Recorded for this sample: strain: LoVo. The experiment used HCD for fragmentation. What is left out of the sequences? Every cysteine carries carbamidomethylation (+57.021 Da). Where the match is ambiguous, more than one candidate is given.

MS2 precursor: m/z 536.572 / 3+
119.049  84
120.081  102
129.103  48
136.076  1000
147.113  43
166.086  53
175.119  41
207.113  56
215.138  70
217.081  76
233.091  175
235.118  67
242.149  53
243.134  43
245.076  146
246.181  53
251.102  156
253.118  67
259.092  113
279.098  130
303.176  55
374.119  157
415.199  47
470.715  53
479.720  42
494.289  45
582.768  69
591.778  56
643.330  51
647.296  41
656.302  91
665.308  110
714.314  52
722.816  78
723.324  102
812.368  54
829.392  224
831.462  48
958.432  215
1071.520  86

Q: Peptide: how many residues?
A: It has 13 residues.

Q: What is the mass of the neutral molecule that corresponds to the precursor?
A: Subtract 1.00728 from the m/z and multiply the result by 3: 1606.694 Da.

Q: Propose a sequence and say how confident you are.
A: YDEELEGERPHSF, 0.99

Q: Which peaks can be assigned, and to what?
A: {"166.09": "y(1)", "253.12": "y(2)", "643.33": "y(5)", "829.39": "y(7)", "415.20": "y(7)++", "958.43": "y(8)", "479.72": "y(8)++", "1071.52": "y(9)", "665.31": "y(11)++", "722.82": "y(12)++", "279.10": "b(2)", "812.37": "y(7)-NH3", "470.72": "y(8)-H2O++", "591.78": "y(10)-H2O++", "656.30": "y(11)-H2O++", "714.31": "y(12)-NH3++", "251.10": "a(2)", "215.14": "internal-EL-CO", "217.08": "internal-DE-CO", "235.12": "internal-PH", "243.13": "internal-EL", "245.08": "internal-DE", "259.09": "internal-EE", "374.12": "internal-DEE", "120.08": "imm. F", "136.08": "imm. Y", "723.32": "y(12)++ 13C"}